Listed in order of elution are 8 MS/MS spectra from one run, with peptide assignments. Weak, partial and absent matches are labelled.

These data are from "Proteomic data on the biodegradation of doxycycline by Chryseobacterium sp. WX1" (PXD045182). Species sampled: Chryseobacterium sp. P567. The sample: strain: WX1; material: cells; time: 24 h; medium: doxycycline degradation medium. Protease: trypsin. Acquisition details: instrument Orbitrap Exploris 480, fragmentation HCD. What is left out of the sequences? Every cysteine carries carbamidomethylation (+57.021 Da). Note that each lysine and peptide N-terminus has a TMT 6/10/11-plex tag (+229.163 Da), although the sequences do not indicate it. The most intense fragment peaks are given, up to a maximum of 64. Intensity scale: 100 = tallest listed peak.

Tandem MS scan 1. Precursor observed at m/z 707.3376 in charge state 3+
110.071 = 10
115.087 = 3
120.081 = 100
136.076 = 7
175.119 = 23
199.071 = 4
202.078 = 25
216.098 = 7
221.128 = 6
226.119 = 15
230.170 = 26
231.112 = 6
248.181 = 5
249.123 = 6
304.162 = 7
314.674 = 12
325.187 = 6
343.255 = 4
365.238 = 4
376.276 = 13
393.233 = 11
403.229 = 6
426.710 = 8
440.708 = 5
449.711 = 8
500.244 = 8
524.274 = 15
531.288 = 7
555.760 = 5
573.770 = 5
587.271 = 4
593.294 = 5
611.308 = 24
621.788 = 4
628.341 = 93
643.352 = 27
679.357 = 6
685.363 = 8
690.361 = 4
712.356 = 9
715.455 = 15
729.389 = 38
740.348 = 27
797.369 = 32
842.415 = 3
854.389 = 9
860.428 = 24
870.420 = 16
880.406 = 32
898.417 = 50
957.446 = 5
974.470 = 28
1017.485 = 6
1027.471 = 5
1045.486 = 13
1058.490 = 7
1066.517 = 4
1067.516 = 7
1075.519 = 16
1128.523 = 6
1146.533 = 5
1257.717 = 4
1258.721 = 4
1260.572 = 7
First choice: YMSEGTFTNMTPQVER - secure, 99%
Bonds covered: 15 of 15
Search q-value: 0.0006
Annotation: 175.119 -> y1, 304.162 -> y2, 403.229 -> y3, 531.288 -> y4, 628.341 -> y5, 314.674 -> y5^2+, 729.389 -> y6, 860.428 -> y7, 974.470 -> y8, 1075.519 -> y9, 393.233 -> b1, 524.274 -> b2, 611.308 -> b3, 740.348 -> b4, 797.369 -> b5, 898.417 -> b6, 1045.486 -> b7, 1146.533 -> b8, 1260.572 -> b9, 712.356 -> y6-NH3, 842.415 -> y7-H2O, 957.446 -> y8-NH3, 1058.490 -> y9-NH3, 593.294 -> b3-H2O, 880.406 -> b6-H2O, 1027.471 -> b7-H2O, 1128.523 -> b8-H2O, 365.238 -> a1, 870.420 -> a6, 1017.485 -> a7, 216.098 -> int TN, 221.128 -> int TF-CO, 226.119 -> int PQ, 231.112 -> int TF-H2O, 249.123 -> int TF, 325.187 -> int PQV, 120.081 -> immonium F, 136.076 -> immonium Y, 230.170 -> tag ion

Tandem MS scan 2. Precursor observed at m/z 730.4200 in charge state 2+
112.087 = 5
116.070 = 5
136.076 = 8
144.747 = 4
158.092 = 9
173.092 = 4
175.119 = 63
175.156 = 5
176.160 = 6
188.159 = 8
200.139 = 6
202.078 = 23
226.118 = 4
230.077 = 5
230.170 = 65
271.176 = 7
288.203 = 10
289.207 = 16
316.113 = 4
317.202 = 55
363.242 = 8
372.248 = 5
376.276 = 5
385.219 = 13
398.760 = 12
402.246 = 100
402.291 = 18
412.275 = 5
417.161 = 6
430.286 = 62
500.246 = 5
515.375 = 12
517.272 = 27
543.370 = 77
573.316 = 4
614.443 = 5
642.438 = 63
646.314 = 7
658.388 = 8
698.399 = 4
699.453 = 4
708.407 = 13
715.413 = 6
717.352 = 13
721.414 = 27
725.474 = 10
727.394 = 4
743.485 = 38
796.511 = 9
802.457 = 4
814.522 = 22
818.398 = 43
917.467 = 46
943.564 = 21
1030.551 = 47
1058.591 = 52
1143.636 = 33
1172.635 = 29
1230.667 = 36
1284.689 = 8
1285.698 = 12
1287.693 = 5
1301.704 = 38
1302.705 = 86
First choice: SLLVTAEDNIR - uncertain, 50%; or SILVTAEDNIR - uncertain, 50%
These differ only by I and L, which have the same mass.
Annotation, assuming the first: 175.119 -> y1, 288.203 -> y2, 402.246 -> y3, 517.272 -> y4, 646.314 -> y5, 717.352 -> y6, 818.398 -> y7, 917.467 -> y8, 1030.551 -> y9, 1143.636 -> y10, 317.202 -> b1, 430.286 -> b2, 543.370 -> b3, 642.438 -> b4, 743.485 -> b5, 814.522 -> b6, 943.564 -> b7, 1058.591 -> b8, 1172.635 -> b9, 158.092 -> y1-NH3, 271.176 -> y2-NH3, 385.219 -> y3-NH3, 500.246 -> y4-NH3, 412.275 -> b2-H2O, 725.474 -> b5-H2O, 796.511 -> b6-H2O, 289.207 -> a1, 402.291 -> a2, 515.375 -> a3, 614.443 -> a4, 721.414 -> p-H2O^2+, 173.092 -> int TA, 230.077 -> int DN, 316.113 -> int AED, 417.161 -> int TAED, 112.087 -> immonium R-NH3, 230.170 -> tag ion

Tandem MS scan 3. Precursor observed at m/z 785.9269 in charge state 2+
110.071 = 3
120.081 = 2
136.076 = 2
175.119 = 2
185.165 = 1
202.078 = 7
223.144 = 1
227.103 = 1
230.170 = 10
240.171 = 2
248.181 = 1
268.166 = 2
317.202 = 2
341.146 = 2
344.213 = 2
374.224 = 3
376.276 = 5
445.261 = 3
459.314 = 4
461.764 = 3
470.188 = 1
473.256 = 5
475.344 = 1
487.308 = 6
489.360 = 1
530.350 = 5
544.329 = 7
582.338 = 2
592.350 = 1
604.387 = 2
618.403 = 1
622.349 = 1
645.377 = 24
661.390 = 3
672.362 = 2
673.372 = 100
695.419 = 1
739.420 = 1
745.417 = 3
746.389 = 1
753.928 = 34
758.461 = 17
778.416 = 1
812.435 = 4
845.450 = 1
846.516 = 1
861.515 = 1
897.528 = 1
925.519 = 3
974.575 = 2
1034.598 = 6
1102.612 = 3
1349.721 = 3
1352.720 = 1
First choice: NEPIEIPIGM[+15.9949]GR - probable, 90%
Bonds covered: 5 of 11
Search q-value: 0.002
Annotation: 175.119 -> y1, 344.213 -> b1, 473.256 -> b2, 812.435 -> b5, 925.519 -> b6, 582.338 -> y6-CH4SO, 695.419 -> y7-CH4SO, 1034.598 -> y10-CH4SO, 445.261 -> a2, 897.528 -> a6, 753.928 -> p-CH4SO^2+, 230.170 -> tag ion

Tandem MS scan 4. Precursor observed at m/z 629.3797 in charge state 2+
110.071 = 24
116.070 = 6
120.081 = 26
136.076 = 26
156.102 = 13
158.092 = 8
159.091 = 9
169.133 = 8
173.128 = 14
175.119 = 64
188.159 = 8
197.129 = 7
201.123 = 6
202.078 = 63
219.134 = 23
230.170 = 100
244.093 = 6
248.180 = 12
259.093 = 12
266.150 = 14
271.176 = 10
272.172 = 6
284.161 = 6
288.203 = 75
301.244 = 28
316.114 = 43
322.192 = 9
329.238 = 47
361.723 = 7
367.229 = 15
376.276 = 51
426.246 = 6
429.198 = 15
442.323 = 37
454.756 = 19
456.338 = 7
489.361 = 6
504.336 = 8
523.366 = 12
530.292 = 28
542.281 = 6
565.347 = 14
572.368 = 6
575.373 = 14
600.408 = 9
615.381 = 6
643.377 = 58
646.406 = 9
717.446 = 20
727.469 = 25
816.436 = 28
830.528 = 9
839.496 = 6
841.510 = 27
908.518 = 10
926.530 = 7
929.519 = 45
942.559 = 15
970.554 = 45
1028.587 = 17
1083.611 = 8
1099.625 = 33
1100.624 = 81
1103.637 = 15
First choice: VLWVNEIR - secure, 98%
Bonds covered: 6 of 7
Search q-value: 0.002
Annotation: 175.119 -> y1, 288.203 -> y2, 266.150 -> y4^2+, 816.436 -> y6, 929.519 -> y7, 329.238 -> b1, 442.323 -> b2, 727.469 -> b4, 841.510 -> b5, 970.554 -> b6, 158.092 -> y1-NH3, 271.176 -> y2-NH3, 301.244 -> a1, 600.408 -> a3, 942.559 -> a6, 159.091 -> immonium W, 230.170 -> tag ion

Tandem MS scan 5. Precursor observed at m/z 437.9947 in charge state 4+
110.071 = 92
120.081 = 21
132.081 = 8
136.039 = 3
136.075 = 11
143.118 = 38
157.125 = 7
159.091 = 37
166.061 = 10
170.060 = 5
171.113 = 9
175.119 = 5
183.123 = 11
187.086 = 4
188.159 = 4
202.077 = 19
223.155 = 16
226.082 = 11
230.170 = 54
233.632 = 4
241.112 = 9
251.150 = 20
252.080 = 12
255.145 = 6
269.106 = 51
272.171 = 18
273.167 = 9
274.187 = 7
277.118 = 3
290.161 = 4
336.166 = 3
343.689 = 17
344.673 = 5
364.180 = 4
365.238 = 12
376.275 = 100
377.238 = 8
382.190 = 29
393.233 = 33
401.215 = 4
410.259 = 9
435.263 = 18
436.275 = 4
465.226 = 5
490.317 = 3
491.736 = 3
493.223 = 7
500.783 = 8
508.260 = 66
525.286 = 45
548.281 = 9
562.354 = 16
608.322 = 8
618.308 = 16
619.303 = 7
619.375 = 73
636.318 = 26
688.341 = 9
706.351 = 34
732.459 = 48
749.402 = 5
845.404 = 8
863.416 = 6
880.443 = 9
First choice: YDQLMHLGWK - secure, 99%
Bonds covered: 9 of 9
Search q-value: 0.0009
Annotation: 376.275 -> y1, 562.354 -> y2, 619.375 -> y3, 732.459 -> y4, 435.263 -> y5^2+, 500.783 -> y6^2+, 393.233 -> b1, 508.260 -> b2, 636.318 -> b3, 749.402 -> b4, 880.443 -> b5, 273.167 -> y2-NH3^2+, 618.308 -> b3-H2O, 863.416 -> b5-NH3, 365.238 -> a1, 608.322 -> a3, 143.118 -> int LG-CO, 171.113 -> int LG, 223.155 -> int HL-CO, 241.112 -> int MH-CO, 251.150 -> int HL, 269.106 -> int MH, 382.190 -> int LMH, 110.071 -> immonium H, 136.075 -> immonium Y, 159.091 -> immonium W, 230.170 -> tag ion

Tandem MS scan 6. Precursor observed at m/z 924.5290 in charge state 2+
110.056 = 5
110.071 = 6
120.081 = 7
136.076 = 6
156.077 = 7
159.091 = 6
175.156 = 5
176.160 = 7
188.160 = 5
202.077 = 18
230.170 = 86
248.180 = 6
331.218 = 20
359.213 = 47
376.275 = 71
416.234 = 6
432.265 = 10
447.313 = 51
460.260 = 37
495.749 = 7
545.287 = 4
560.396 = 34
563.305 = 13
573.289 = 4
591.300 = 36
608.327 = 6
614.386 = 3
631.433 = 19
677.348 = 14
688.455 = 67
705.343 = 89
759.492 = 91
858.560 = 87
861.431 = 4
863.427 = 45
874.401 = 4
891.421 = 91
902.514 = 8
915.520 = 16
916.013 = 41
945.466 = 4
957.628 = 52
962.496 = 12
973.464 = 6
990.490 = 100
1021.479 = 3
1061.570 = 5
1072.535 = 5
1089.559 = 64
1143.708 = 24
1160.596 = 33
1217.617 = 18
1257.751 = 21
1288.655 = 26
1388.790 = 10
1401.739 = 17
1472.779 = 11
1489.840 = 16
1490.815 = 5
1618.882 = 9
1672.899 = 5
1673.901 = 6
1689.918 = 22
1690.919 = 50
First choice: ETMNWVVAGALAK - secure, 99%
Bonds covered: 12 of 12
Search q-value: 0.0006
Source protein: Chorismate synthase (aroC, A0AAD1DVM8)
Location: 129-141
Annotation: 376.275 -> y1, 447.313 -> y2, 560.396 -> y3, 631.433 -> y4, 688.455 -> y5, 759.492 -> y6, 858.560 -> y7, 957.628 -> y8, 1143.708 -> y9, 1257.751 -> y10, 1388.790 -> y11, 1489.840 -> y12, 359.213 -> b1, 460.260 -> b2, 591.300 -> b3, 705.343 -> b4, 891.421 -> b5, 990.490 -> b6, 1089.559 -> b7, 1160.596 -> b8, 1217.617 -> b9, 1288.655 -> b10, 1401.739 -> b11, 1472.779 -> b12, 573.289 -> b3-H2O, 874.401 -> b5-NH3, 973.464 -> b6-NH3, 1072.535 -> b7-NH3, 331.218 -> a1, 432.265 -> a2, 563.305 -> a3, 677.348 -> a4, 863.427 -> a5, 962.496 -> a6, 1061.570 -> a7, 915.520 -> p-H2O^2+, 916.013 -> p-NH3^2+, 159.091 -> immonium W, 230.170 -> tag ion

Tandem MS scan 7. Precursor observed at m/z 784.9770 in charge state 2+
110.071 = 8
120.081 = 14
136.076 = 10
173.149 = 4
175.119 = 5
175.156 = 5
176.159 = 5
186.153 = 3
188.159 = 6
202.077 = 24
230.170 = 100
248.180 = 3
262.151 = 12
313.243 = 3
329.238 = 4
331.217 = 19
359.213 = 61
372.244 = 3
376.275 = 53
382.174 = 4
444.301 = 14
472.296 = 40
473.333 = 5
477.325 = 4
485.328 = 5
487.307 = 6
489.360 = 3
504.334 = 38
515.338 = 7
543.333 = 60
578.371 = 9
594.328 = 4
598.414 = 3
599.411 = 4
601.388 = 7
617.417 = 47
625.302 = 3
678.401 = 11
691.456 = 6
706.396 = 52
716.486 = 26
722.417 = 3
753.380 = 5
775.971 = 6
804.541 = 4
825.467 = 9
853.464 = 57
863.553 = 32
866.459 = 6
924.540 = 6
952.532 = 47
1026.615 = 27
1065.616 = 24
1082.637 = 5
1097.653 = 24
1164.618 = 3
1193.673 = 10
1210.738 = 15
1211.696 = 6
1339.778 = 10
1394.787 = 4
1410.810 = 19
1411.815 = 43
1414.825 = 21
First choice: ELAYFVLQK - secure, 99%
Bonds covered: 8 of 8
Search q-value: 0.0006
Source protein: N-acetyltransferase (EU348_07850, A0A411DL83)
Location: 155-163
Annotation: 376.275 -> y1, 504.334 -> y2, 617.417 -> y3, 716.486 -> y4, 863.553 -> y5, 1026.615 -> y6, 1097.653 -> y7, 1210.738 -> y8, 359.213 -> b1, 472.296 -> b2, 543.333 -> b3, 706.396 -> b4, 853.464 -> b5, 952.532 -> b6, 1065.616 -> b7, 1193.673 -> b8, 487.307 -> y2-NH3, 599.411 -> y3-H2O, 331.217 -> a1, 444.301 -> a2, 515.338 -> a3, 678.401 -> a4, 825.467 -> a5, 924.540 -> a6, 775.971 -> p-H2O^2+, 382.174 -> int AYF, 120.081 -> immonium F, 136.076 -> immonium Y, 230.170 -> tag ion

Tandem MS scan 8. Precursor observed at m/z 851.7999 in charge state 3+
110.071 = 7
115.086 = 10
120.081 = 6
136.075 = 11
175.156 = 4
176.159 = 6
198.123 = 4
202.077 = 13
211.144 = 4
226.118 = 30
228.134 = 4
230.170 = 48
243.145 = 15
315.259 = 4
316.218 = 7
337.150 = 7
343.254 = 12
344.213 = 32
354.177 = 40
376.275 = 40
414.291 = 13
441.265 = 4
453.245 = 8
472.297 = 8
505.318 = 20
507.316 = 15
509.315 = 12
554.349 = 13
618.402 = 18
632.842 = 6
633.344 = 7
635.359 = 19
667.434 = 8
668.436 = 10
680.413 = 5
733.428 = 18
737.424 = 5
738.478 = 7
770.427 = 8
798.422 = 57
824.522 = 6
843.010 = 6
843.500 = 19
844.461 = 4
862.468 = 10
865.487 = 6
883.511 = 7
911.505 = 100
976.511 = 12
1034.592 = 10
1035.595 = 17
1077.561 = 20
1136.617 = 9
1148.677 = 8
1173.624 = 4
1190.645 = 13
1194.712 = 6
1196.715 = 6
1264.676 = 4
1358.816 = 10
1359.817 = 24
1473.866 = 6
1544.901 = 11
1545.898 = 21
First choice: IEYYLPQQVLTNEDLEK - secure, 99%
Bonds covered: 15 of 16
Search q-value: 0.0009
Source protein: Ketoacyl-ACP synthase III (EU348_17395, A0A411DR63)
Location: 7-23
Annotation: 376.275 -> y1, 505.318 -> y2, 618.402 -> y3, 733.428 -> y4, 862.468 -> y5, 976.511 -> y6, 1077.561 -> y7, 1190.645 -> y8, 343.254 -> b1, 472.297 -> b2, 635.359 -> b3, 798.422 -> b4, 911.505 -> b5, 1136.617 -> b7, 1264.676 -> b8, 844.461 -> y5-H2O, 1173.624 -> y8-NH3, 315.259 -> a1, 770.427 -> a4, 883.511 -> a5, 198.123 -> int PQ-CO, 211.144 -> int LP, 226.118 -> int PQ, 228.134 -> int QV, 354.177 -> int PQQ, 453.245 -> int PQQV, 136.075 -> immonium Y, 230.170 -> tag ion